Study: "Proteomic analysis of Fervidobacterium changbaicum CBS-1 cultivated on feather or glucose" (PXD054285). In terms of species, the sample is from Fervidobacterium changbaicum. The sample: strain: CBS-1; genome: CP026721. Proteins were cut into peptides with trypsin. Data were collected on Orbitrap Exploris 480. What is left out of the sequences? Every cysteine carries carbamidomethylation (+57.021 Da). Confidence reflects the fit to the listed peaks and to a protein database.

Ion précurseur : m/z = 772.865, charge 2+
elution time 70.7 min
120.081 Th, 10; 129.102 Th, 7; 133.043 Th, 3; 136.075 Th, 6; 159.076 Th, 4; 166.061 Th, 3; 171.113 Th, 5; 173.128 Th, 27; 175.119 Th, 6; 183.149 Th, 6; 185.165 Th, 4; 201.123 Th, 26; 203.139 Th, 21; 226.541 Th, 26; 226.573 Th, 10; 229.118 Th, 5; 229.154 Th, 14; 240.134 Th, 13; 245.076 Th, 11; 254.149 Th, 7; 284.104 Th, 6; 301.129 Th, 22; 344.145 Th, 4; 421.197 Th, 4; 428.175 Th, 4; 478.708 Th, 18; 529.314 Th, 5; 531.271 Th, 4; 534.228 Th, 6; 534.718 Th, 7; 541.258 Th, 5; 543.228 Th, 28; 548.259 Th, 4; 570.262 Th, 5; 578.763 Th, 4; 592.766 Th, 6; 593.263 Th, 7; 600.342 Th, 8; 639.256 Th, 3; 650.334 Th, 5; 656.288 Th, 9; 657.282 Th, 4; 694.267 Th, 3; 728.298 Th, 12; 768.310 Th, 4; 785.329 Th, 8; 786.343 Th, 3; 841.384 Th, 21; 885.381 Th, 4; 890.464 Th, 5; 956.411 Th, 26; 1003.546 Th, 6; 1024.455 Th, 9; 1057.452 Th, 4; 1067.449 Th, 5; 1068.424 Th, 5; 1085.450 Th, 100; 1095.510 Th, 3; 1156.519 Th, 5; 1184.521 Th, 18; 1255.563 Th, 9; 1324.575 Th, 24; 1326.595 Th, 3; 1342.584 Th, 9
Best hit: YHPDTNLDEVASLA
ID confidence: very high, 99%
Mods: none
Elemental formula: C67H101N17O25
Monoisotopic mass: 1543.7155 Da
Share of listed intensity explained: 69%
Bonds covered: 8 of 13
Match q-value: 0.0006
Source protein: Glutamate dehydrogenase (CBS1_04315, A0ABX5QRC7)
Location: 83-96
Species: Fervidobacterium changbaicum
Neutral mass: 1543.715 Da
Cleavage: one end was not made by the enzyme
Order not shown by the fragments: Y1-H2, P3-N6, L13-A14
Assignments:
120.081 Th, 10 (n/a); 129.102 Th, 7 (n/a); 133.043 Th, 3 (n/a); 136.075 Th, 6 (imm Y); 159.076 Th, 4 (internal-AS); 166.061 Th, 3 (n/a); 171.113 Th, 5 (internal-VA); 173.128 Th, 27 (internal-SL-CO); 175.119 Th, 6 (n/a); 183.149 Th, 6 (n/a); 185.165 Th, 4 (n/a); 201.123 Th, 26 (internal-SL); 203.139 Th, 21 (y2); 226.541 Th, 26 (n/a); 226.573 Th, 10 (n/a); 229.118 Th, 5 (internal-LD); 229.154 Th, 14 (n/a); 240.134 Th, 13 (n/a); 245.076 Th, 11 (internal-DE); 254.149 Th, 7 (n/a); 284.104 Th, 6 (n/a); 301.129 Th, 22 (b2); 344.145 Th, 4 (internal-DEV); 421.197 Th, 4 (b7++); 428.175 Th, 4 (internal-PDTN); 478.708 Th, 18 (b8++); 529.314 Th, 5 (n/a); 531.271 Th, 4 (n/a); 534.228 Th, 6 (b9-H2O++); 534.718 Th, 7 (b9-NH3++); 541.258 Th, 5 (internal-PDTNL); 543.228 Th, 28 (b9++); 548.259 Th, 4 (n/a); 570.262 Th, 5 (n/a); 578.763 Th, 4 (n/a); 592.766 Th, 6 (b10++); 593.263 Th, 7 (b10++ isotope); 600.342 Th, 8 (n/a); 639.256 Th, 3 (n/a); 650.334 Th, 5 (n/a); 656.288 Th, 9 (internal-PDTNLD); 657.282 Th, 4 (n/a); 694.267 Th, 3 (n/a); 728.298 Th, 12 (b6); 768.310 Th, 4 (n/a); 785.329 Th, 8 (n/a); 786.343 Th, 3 (n/a); 841.384 Th, 21 (b7); 885.381 Th, 4 (n/a); 890.464 Th, 5 (n/a); 956.411 Th, 26 (b8); 1003.546 Th, 6 (n/a); 1024.455 Th, 9 (n/a); 1057.452 Th, 4 (a9); 1067.449 Th, 5 (b9-H2O); 1068.424 Th, 5 (b9-NH3); 1085.450 Th, 100 (b9); 1095.510 Th, 3 (n/a); 1156.519 Th, 5 (a10); 1184.521 Th, 18 (b10); 1255.563 Th, 9 (b11); 1324.575 Th, 24 (b12-H2O); 1326.595 Th, 3 (n/a); 1342.584 Th, 9 (b12)